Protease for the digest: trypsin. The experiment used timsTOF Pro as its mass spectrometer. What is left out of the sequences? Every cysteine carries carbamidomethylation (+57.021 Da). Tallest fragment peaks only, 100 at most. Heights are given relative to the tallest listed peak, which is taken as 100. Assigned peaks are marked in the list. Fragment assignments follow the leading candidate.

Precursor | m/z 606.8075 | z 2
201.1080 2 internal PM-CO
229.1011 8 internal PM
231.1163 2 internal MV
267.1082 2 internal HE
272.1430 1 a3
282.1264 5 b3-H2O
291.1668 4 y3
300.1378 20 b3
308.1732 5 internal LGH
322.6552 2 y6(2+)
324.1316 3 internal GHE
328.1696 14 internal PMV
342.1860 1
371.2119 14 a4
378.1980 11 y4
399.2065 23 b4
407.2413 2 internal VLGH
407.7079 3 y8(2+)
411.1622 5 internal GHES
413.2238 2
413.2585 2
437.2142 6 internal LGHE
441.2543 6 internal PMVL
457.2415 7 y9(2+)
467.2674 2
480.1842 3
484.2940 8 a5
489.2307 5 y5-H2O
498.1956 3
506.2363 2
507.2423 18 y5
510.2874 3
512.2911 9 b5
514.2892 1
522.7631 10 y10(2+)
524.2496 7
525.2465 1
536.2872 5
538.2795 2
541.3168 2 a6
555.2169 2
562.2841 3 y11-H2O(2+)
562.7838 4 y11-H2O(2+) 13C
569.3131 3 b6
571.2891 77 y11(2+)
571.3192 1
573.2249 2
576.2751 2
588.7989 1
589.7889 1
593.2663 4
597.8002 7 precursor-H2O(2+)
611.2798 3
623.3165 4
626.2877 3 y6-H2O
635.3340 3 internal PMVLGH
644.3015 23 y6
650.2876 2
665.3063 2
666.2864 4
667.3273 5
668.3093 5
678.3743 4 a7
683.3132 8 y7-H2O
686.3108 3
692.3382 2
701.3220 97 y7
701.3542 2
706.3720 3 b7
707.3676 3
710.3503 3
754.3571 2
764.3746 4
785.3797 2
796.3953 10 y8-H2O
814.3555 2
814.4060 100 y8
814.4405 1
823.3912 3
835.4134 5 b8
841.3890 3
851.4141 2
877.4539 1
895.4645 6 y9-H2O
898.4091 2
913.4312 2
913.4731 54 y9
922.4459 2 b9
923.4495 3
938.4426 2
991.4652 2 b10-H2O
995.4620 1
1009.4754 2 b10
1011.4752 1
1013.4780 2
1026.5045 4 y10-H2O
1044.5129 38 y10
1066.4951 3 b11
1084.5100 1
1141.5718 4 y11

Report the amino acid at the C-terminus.
It is lysine (K).

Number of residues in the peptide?
Peptide length = 12 residues.

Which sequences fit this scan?
APMVLGHESSGK
Conf.: almost certain

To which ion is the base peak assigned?
The annotation at m/z 814.4060 is y8, which stands for the last 8 residues (LGHESSGK), charge 1+.

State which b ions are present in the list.
b3, b4, b5, b6, b7, b8, b9, b10 and b11.